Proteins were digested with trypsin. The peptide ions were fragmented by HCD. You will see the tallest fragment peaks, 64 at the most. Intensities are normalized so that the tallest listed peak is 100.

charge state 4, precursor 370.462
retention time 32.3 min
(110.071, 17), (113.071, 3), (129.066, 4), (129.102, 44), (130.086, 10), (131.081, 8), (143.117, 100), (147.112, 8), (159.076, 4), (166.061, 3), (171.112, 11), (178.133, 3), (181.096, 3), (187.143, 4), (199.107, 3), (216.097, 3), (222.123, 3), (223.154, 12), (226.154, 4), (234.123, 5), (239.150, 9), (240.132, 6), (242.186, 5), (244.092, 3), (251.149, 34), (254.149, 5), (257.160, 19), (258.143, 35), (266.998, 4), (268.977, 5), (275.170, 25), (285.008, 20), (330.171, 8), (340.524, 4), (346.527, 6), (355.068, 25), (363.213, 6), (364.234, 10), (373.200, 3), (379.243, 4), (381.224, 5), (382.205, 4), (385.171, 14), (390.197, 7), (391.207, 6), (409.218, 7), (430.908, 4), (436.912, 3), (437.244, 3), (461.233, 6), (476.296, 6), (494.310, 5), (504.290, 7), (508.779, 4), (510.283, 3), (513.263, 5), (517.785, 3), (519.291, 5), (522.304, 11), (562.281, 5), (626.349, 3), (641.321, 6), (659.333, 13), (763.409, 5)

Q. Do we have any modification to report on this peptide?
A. Affirmative: deamidation on N12.

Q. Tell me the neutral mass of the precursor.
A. Taking the proton mass 1.00728 off the m/z and then multiplying by 4 gives 1477.819 Da.

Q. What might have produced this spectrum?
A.
* GIGTLHLKPTAN[+0.9840]QK - 99%

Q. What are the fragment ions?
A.
110.071  immonium H
129.102  y1-H2O+
130.086  y1-NH3+
131.081  int(GT-CO)
143.117  a2+
147.112  y1+
159.076  int(GT)
171.112  b2+
181.096  int(PT-H2O)
199.107  int(PT)
216.097  int(N[+0.9840]Q-CO)
223.154  int(LH-CO)
226.154  int(KP)
242.186  int(LK)
244.092  int(N[+0.9840]Q)
251.149  int(LH)
257.160  y2-H2O+
258.143  y2-NH3+
275.170  y2+
330.171  y6++
346.527  y9+++
364.234  int(LHL)
379.243  int(HLK)
385.171  int(PTAN[+0.9840])
390.197  y3+
409.218  int(GTLH)
436.912  y12+++
437.244  y12+++ isotope
461.233  y4+
476.296  int(HLKP)
510.283  y9-H2O++
519.291  y9++
562.281  y5+
626.349  y11++
641.321  y6-H2O+
659.333  y6+

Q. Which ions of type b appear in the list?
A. b2.

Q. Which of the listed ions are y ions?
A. y1, y2, y3, y4, y5, y6, y9, y11 and y12.

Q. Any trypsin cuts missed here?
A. No missed cleavages.